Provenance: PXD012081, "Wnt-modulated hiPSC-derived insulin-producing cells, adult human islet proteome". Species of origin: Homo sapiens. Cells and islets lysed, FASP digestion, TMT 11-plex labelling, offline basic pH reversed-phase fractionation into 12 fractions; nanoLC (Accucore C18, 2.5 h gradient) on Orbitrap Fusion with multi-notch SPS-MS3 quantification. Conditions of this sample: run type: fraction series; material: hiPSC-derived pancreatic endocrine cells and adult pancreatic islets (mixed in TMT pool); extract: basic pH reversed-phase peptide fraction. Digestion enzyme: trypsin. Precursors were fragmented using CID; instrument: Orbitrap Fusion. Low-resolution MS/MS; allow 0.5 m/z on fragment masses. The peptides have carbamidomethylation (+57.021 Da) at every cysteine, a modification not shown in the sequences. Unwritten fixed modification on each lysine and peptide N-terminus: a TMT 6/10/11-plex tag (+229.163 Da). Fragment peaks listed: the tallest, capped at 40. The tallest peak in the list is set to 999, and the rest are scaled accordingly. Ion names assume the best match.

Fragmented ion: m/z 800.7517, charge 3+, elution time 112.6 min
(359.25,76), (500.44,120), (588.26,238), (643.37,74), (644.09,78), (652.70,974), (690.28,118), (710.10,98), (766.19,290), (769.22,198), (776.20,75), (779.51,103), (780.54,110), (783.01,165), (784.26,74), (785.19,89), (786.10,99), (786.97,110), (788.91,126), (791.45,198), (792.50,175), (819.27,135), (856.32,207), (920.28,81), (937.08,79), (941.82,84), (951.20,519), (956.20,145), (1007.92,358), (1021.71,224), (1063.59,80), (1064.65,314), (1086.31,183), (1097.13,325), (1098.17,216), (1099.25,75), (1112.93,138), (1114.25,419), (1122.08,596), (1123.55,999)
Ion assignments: y4 (500.44) | y8++ (588.26) | y9++ (652.70) | y10++ (710.10) | y11++ (791.45) | y12++ (856.32) | y13++ (920.28) | y14++ (956.20) | y15++ (1021.71) | b1 (359.25) | b4 (690.28) | b5 (819.27) | b12++ (951.20) | b13++ (1007.92) | y9-H2O++ (643.37) | b12-H2O++ (941.82)
Possible peptides:
- EMAEEYDEKTSELLVR - 99%
Molecular formula: C98[13C]8H172N22[15N]2O36S; Theoretical neutral mass: 2399.2296 Da; Explained intensity: 42%; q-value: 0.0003; Source protein: Protein DPCD (DPCD, Q9BVM2); Protein's organism: Homo sapiens